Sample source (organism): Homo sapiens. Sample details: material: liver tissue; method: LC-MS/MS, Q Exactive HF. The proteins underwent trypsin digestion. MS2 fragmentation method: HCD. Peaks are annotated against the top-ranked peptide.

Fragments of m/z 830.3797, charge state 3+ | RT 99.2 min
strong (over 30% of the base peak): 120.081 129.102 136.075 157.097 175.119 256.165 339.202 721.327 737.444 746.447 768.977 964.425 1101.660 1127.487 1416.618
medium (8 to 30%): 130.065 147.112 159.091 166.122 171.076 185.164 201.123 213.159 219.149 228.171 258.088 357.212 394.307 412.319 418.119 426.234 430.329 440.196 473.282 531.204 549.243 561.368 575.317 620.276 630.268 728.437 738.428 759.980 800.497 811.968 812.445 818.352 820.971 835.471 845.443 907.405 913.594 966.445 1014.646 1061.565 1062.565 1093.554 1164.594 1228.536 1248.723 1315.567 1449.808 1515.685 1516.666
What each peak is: {"y_1": 175.119, "y_4": 549.243, "y_5": 620.276, "y_6": 721.327, "y_7": 907.405, "y_8": 964.425, "y_9": 1127.487, "y_10": 1228.536, "y_11": 1315.567, "y_12": 1416.618, "y_13": 1515.685, "b_1": 157.097, "b_2": 256.165, "b_3": 357.212, "b_3-H2O": 339.202, "b_4-H2O": 426.234, "a_1": 129.102, "a_2": 228.171, "int(IV-CO)": 185.164, "int(VT)": 201.123, "int(IV)": 213.159, "int(PC(cam))": 258.088, "int(PC(cam)C(cam))": 418.119, "int(PC(cam)C(cam)I)": 531.204, "int(PC(cam)C(cam)IV)": 630.268, "immonium Y": 136.075, "immonium W": 159.091}
Best candidate: (carb)-LVTSPC(cam)C(cam)IVTSTYGWTANMER (confidence 0.99)
Mods: carbamylation on the N-terminus, carbamidomethylation on C6 and carbamidomethylation on C7
Formula: C105H165N29O35S3
Calculated monoisotopic mass: 2488.1185 Da
Mass error: -0.5 ppm
Share of listed intensity explained: 51%
Bond coverage: 14 of 20
Protein's organism: Homo sapiens
Precursor neutral mass: 2488.117 Da
Residues the ladder does not order: S4-I8, N18-E20